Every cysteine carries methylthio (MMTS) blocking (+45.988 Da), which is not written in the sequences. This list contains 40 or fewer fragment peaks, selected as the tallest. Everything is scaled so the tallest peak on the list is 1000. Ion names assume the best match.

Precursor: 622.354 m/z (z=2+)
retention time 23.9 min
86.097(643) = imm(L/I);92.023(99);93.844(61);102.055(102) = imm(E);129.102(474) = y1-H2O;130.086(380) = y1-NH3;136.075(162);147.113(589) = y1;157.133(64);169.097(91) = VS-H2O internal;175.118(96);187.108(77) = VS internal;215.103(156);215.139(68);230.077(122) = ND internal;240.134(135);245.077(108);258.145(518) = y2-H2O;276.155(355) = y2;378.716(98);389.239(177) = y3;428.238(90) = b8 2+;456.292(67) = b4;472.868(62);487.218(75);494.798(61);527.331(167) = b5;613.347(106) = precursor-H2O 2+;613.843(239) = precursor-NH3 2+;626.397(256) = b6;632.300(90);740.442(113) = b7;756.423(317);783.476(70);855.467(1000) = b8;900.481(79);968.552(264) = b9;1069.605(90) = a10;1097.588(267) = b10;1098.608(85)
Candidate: RLVSAVNDIEK, 99%
Chemical formula: C53H94N16O18 | Matched intensity: 77% | Protein match: arginine kinase (LOC103508767, A0A3Q0J1H2) | Residues: 275-285 | Protein's organism: Diaphorina citri | Measured neutral mass: 1242.693 Da

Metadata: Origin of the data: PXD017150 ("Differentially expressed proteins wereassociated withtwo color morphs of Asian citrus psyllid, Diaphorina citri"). Species of origin: Diaphorina citri. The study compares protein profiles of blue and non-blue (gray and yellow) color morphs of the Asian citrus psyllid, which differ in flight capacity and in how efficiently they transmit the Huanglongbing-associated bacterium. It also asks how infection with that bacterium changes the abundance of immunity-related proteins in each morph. Proteins were subjected to digestion with trypsin. Note that the instrument was Q Exactive.